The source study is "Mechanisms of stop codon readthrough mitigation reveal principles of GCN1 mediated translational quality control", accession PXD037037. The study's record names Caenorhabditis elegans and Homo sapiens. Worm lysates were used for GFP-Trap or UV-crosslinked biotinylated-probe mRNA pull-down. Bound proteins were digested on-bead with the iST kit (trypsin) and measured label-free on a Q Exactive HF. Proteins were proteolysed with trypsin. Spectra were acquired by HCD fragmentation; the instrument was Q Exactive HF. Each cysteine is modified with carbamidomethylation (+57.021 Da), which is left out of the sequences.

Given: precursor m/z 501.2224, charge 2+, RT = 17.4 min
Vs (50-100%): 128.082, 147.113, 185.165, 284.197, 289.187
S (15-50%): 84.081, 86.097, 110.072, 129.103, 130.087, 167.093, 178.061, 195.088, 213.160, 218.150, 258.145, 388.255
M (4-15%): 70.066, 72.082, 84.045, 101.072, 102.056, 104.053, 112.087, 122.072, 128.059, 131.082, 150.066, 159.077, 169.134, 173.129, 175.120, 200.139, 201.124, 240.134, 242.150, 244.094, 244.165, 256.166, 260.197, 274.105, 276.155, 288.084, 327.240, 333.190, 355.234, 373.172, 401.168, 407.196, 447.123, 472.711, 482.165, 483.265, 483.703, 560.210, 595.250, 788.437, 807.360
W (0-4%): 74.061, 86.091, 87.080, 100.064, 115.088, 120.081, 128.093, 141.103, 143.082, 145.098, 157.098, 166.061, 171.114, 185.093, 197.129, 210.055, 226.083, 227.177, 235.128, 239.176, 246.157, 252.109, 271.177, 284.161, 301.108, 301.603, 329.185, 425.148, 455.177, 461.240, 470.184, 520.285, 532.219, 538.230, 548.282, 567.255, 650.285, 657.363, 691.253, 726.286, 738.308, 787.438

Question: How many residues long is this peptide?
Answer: It contains 9 residues.

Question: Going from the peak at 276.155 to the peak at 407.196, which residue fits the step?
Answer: Taking the difference yields 131.041, in agreement with methionine (M), residue mass 131.040.

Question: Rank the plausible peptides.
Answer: {"GHGDDIMEK": "secure, 99%"}

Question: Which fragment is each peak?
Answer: {"147.113": "y1", "276.155": "y2", "407.196": "y3", "520.285": "y4", "807.360": "y7", "472.711": "y8++", "195.088": "b2", "252.109": "b3", "482.165": "b5", "595.250": "b6", "726.286": "b7", "129.103": "y1-H2O", "130.087": "y1-NH3", "258.145": "y2-H2O", "167.093": "a2", "567.255": "a6", "288.084": "internal-GDD", "401.168": "internal-GDDI", "84.045": "imm. E-H2O", "84.081": "imm. K-NH3", "86.097": "imm. L/I", "102.056": "imm. E", "104.053": "imm. M", "110.072": "imm. H"}

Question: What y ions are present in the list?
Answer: y1, y2, y3, y4, y7 and y8.

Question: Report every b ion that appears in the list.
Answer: b2, b3, b5, b6 and b7.

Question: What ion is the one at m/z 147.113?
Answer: The signal at m/z 147.113 corresponds to y1, namely the last residue (K), charge 1+.